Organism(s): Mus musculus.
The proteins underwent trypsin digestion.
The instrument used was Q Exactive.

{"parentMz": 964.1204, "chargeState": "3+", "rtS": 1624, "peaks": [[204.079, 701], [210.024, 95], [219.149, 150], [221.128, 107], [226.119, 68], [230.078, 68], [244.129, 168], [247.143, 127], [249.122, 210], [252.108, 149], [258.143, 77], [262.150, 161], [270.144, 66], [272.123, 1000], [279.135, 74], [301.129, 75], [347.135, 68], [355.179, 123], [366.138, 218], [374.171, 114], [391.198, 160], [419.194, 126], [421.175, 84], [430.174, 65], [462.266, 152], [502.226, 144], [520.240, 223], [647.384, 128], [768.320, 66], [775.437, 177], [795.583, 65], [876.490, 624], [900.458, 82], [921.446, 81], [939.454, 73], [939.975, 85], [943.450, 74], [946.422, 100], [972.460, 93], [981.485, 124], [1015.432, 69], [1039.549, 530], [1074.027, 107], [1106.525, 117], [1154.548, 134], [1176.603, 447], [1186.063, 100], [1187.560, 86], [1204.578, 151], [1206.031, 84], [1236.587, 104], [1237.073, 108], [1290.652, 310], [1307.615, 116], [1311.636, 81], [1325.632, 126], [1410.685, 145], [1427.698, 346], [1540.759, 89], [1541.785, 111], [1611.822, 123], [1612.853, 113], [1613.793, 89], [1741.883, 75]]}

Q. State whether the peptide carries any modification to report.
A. Yes. To report: carbamidomethylation on C6, oxidation on M9 and carbamidomethylation on K20.

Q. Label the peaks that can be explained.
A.
mz,ion
262.150,y2 +SR
462.266,y4 +SI
647.384,y5 +K[+57.0215]
775.437,y6 +Q
876.490,y7 +T
1039.549,y8 +Y
1176.603,y9 +H
1290.652,y10 +N
1427.698,y11 +H
1611.822,y13 +AL
939.454,y15++ +HE
1186.063,y19++
1236.587,y20++ +T
272.123,b3 +GDV
419.194,b4 +F
520.240,b5 +T
1410.685,y11-NH3
1204.578,y20-CH4SO++
502.226,b5-H2O
1206.031,b20-H2O++
244.129,a3
391.198,a4
219.149,int VF-CO
221.128,int FT-CO
247.143,int VF
249.122,int FT
252.108,int HN
301.129,int HY
347.135,int C[+57.0215]SV

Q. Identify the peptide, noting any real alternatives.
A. GDVFTC[+57.0215]SVM[+15.9949]HEALHNHYTQK[+57.0215]SISR
Conf.: 0.90